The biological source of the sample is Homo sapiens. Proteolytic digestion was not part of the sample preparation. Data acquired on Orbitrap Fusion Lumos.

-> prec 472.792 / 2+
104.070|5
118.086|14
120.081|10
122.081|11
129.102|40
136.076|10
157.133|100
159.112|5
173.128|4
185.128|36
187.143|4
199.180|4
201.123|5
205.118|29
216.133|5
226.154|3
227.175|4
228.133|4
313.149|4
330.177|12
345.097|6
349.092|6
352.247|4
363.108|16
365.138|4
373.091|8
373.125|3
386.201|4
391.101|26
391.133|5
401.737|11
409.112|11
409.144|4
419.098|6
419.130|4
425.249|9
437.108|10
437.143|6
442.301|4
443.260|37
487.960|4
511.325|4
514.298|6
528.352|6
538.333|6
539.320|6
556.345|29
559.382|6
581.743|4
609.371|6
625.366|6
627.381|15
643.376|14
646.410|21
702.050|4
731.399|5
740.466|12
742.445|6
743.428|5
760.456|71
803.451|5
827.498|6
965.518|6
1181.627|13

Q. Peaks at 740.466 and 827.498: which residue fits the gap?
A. The distance between the peaks is 87.032, which fits the residue mass of serine (S), 87.032.

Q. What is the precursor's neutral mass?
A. In daltons, 943.569, from (m/z − 1.00728) × 2.

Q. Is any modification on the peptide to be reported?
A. No, there is none to report.

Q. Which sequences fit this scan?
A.
1) ALNSKILSV 99%

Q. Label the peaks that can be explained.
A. 118.086: y1; 205.118: y2; 559.382: y5; 646.410: y6; 760.456: y7; 185.128: b2; 386.201: b4; 514.298: b5; 627.381: b6; 740.466: b7; 827.498: b8; 742.445: y7-H2O; 743.428: y7-NH3; 609.371: b6-H2O; 157.133: a2; 173.128: int LS-CO; 199.180: int IL-CO; 201.123: int LS; 216.133: int SK; 227.175: int IL; 228.133: int LN; 330.177: int NSK; 442.301: int SKIL; 443.260: int LNSK

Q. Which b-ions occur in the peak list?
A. b2, b4, b5, b6, b7 and b8.

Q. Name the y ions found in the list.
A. y1, y2, y5, y6 and y7.